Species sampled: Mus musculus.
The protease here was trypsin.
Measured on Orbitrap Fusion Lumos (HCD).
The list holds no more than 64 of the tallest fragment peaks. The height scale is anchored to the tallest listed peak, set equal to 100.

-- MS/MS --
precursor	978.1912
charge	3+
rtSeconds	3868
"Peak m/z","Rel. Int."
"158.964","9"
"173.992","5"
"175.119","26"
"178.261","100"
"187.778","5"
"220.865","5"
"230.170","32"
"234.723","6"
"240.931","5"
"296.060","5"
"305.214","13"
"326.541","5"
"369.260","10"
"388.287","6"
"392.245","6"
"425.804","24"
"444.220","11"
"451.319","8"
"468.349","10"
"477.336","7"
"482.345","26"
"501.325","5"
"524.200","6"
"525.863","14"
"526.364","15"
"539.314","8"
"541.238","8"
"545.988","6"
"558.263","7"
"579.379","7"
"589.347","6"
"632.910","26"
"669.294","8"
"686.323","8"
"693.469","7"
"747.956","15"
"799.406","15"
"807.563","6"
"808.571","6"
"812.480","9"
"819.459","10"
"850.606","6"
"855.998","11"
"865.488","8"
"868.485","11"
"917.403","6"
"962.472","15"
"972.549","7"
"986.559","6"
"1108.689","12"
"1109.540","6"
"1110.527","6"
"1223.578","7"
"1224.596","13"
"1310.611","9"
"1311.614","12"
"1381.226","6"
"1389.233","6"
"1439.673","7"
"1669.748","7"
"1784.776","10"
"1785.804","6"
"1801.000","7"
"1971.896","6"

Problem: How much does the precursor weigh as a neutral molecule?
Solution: 2931.552 Da; that is (m/z − 1.00728) times 3.

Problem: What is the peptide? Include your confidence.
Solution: {"[+304.2071]-K[+304.2071]LISVDTEQSNFYLQNGPDR": "very high, 99%"}

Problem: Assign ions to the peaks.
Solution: {"y1": 175.119, "cleaved tag": 305.214, "b1^2+": 369.260, "b2^2+": 425.804, "y4": 444.220, "b3^2+": 482.345, "b4^2+": 525.863, "b4^2+ isotope": 526.364, "y5-NH3": 541.238, "y5": 558.263, "b6^2+": 632.910, "y6-NH3": 669.294, "y6": 686.323, "b8^2+": 747.956, "y7": 799.406, "b2": 850.606, "y8": 962.472, "y9": 1109.540, "y10": 1223.578, "y11": 1310.611, "y11 isotope": 1311.614}

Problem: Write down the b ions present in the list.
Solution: b1, b2, b3, b4, b6 and b8.